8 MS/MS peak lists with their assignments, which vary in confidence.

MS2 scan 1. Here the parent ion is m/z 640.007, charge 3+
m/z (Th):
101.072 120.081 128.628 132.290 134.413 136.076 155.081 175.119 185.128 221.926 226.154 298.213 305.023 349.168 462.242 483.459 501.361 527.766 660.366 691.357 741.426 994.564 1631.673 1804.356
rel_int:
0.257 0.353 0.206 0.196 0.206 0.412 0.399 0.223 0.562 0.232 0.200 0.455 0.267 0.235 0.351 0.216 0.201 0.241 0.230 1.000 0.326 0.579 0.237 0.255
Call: IALITGASSQGDIGTAIC[+71.0371]R
Confidence: fairly high, 90%
Peak identities: 691.36 = y6, 185.13 = b2, 298.21 = b3, 101.07 = immonium Q, 349.17 = y2, 175.12 = y1

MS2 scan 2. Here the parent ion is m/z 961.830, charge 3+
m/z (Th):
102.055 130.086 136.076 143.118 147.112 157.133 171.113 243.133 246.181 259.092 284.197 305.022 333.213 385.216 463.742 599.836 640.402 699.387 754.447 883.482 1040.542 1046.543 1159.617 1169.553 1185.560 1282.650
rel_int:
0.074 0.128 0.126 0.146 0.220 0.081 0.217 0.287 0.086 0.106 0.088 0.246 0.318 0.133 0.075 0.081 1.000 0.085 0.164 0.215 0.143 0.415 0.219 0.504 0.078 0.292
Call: RIDPC[+71.0371]GDVLELLEEALYENPPLSVK
Confidence: fairly high, 90%
Peak identities: 640.40 = y6, 1169.55 = b10, 1046.54 = y9, 333.21 = y3, 1282.65 = b11, 243.13 = internal-LE, 147.11 = y1, 1159.62 = y10, 883.48 = y8, 754.45 = y7, 385.22 = b3, 130.09 = y1-NH3, 136.08 = immonium Y, 259.09 = internal-EE, 246.18 = y2, 102.06 = immonium E

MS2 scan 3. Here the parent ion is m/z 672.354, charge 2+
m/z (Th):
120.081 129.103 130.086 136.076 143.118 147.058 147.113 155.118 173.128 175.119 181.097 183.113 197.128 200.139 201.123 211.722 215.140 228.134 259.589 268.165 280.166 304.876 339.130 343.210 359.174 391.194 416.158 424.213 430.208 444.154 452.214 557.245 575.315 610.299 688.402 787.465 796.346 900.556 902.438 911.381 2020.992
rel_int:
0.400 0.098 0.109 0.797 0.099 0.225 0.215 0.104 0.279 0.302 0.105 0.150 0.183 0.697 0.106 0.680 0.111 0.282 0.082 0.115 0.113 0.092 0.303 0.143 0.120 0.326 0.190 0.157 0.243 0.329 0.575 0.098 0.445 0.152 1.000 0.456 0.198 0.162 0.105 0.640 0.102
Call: [-17.0265]-QTGC[+71.0371]LVIAISER
Confidence: fairly high, 90%
Peak identities: 688.40 = y6, 787.47 = y7, 575.32 = y5, 444.15 = b4, 391.19 = y3, 175.12 = y1, 416.16 = a4, 900.56 = y8, 557.25 = b5

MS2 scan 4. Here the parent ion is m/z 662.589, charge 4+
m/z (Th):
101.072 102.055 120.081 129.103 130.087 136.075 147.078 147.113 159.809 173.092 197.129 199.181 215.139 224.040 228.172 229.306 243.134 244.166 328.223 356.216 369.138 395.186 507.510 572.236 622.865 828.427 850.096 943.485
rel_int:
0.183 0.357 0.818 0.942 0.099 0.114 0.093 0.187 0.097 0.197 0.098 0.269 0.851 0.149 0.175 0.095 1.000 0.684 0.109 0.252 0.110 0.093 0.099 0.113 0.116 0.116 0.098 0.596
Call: LELLTEEQFNEMVKPEDMVKPK
Confidence: fairly high, 90%
Intensity explained: 80%
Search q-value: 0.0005
Peak identities: 243.13 = b2, 129.10 = y1-H2O, 215.14 = a2, 120.08 = immonium F, 244.17 = y2, 943.49 = y8, 102.06 = immonium E, 356.22 = b3, 147.11 = y1, 101.07 = immonium Q, 228.17 = internal-VK, 828.43 = b7, 572.24 = internal-PEDMV, 328.22 = a3, 130.09 = y1-NH3

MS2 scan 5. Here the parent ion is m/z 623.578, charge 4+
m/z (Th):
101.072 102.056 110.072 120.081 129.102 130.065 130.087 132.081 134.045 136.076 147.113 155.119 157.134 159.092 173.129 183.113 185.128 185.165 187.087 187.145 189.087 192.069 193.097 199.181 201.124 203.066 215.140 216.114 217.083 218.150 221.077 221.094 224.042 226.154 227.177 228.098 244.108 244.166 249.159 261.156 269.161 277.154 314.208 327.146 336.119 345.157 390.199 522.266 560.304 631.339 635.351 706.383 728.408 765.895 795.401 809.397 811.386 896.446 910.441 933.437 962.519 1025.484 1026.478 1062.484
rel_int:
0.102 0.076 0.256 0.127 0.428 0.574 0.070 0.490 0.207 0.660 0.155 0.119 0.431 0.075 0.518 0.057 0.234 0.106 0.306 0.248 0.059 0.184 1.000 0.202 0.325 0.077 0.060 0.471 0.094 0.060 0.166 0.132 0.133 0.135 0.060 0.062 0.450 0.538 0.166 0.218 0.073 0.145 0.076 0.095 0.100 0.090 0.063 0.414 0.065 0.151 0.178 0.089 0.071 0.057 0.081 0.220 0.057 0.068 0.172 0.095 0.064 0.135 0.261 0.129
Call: GWTVIYIQHTSDKPHSLFHPK
Confidence: fairly high, 90%
Intensity explained: 31%
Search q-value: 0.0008
Peak identities: 136.08 = immonium Y, 244.17 = y2, 216.11 = a2, 244.11 = b2, 129.10 = y1-H2O, 110.07 = immonium H, 147.11 = y1, 226.15 = y2-H2O, 120.08 = immonium F, 101.07 = immonium Q, 327.15 = b3-H2O, 345.16 = b3, 314.21 = internal-TVI, 159.09 = immonium W, 728.41 = y6, 130.09 = y1-NH3, 962.52 = y8, 765.90 = y13++

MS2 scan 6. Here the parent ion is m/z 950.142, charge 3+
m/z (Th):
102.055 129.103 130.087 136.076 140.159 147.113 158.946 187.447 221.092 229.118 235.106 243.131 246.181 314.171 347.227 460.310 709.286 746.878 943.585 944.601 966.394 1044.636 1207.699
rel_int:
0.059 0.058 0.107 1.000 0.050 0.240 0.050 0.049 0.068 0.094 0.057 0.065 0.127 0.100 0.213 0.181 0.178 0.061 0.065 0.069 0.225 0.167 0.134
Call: FGEM[+15.9949]EVWALEAYGAAYTLQEILTVK
Confidence: fairly high, 90%
Intensity explained: 90%
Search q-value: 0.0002
Peak identities: 136.08 = immonium Y, 147.11 = y1, 966.39 = b8, 347.23 = y3, 460.31 = y4, 709.29 = b6, 1044.64 = y9, 1207.70 = y10, 246.18 = y2, 130.09 = y1-NH3, 314.17 = internal-ALE, 229.12 = internal-EV, 221.09 = internal-YG, 943.59 = y8, 102.06 = immonium E, 129.10 = y1-H2O, 235.11 = internal-AY

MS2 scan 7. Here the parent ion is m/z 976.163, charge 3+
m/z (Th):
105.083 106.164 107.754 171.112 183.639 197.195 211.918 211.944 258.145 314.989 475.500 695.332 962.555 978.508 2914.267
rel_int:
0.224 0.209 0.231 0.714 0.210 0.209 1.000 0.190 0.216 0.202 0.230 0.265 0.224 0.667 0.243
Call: VASPNYIGVRDPQYMTGVGLIQFAC[+71.0371]R
Confidence: low, 60%
Peak identities: 171.11 = b2, 978.51 = y8, 695.33 = y5, 258.15 = b3

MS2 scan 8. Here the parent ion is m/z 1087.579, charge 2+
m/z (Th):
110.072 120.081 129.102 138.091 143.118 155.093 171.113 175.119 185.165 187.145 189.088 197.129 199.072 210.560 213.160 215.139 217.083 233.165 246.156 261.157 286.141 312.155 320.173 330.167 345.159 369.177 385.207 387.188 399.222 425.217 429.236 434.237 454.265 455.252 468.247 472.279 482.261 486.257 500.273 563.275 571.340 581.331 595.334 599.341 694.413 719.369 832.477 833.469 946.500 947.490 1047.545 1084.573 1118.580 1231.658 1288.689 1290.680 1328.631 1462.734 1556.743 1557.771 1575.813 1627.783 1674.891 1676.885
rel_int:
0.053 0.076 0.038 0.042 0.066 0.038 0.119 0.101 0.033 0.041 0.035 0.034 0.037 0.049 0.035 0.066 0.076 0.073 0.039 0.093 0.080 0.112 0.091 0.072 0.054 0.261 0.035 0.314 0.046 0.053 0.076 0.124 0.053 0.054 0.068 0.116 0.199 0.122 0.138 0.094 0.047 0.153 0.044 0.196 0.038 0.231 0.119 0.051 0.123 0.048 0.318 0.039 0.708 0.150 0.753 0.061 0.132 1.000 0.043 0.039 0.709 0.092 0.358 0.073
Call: GIDTIVLC[+71.0371]GIATNIGVESTAR
Confidence: fairly high, 90%
Peak identities: 1462.73 = y14, 1288.69 = y13, 1575.81 = y15, 1118.58 = y11, 1674.89 = y16, 1047.55 = y10, 387.19 = b4, 369.18 = b4-H2O, 719.37 = y7, 482.26 = b5-H2O, 599.34 = b6, 581.33 = b6-H2O, 1231.66 = y12, 500.27 = b5, 434.24 = y4, 946.50 = y9, 171.11 = b2, 472.28 = a5, 312.16 = internal-IDT-H2O, 175.12 = y1, 563.28 = y5, 286.14 = b3, 429.24 = internal-DTIV, 217.08 = internal-DT, 330.17 = internal-IDT, 143.12 = a2, 215.14 = internal-TI, 345.16 = internal-LC[+71.0371]G, 399.22 = internal-IGVE, 187.15 = internal-TI-CO, 246.16 = y2, 694.41 = b7-H2O, 199.07 = internal-DT-H2O, 189.09 = internal-ST, 213.16 = internal-IV, 197.13 = internal-TI-H2O, 185.17 = internal-IV-CO

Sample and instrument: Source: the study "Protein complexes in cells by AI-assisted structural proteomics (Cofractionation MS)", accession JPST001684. Origin (species): Bacillus subtilis subsp. subtilis str. 168. Proteins were digested with trypsin. Spectra were acquired on Q Exactive.